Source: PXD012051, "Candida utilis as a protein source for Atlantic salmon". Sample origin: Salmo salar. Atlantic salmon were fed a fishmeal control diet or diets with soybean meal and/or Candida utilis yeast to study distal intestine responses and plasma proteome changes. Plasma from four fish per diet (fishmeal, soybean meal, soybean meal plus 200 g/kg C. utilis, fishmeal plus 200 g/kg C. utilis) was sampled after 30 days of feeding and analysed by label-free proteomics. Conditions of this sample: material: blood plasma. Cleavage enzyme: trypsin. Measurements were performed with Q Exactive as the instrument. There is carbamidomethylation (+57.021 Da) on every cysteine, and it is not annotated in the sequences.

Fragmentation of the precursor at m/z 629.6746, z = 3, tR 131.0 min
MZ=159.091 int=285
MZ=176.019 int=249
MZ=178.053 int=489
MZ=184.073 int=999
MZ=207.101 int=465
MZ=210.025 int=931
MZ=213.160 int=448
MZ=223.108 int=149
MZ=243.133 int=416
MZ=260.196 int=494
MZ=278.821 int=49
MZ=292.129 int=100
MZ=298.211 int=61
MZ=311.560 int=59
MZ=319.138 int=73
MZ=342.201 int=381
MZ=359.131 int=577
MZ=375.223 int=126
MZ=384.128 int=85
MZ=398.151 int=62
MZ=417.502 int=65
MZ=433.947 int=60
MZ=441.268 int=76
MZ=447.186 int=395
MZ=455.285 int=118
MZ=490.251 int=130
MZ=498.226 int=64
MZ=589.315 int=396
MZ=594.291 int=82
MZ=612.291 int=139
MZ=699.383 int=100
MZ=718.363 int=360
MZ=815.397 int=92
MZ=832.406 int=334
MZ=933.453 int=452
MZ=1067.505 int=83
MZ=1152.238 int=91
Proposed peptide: LVLEVWTLTNEVDDLK
Assignment confidence: 99%
Calculated mass: 1886.0037 Da
Error: -0.9 ppm
Matched intensity: 38%
Bond coverage: 9 of 15
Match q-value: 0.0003
Organism: Salmo salar
Peak annotations:
immonium W 159.091
b(2) 213.160
y(2) 260.196
internal-VLE 342.201
y(3) 375.223
internal-VLEV 441.268
b(4) 455.285
y(4) 490.251
y(5) 589.315
y(6) 718.363
y(7) 832.406
y(8) 933.453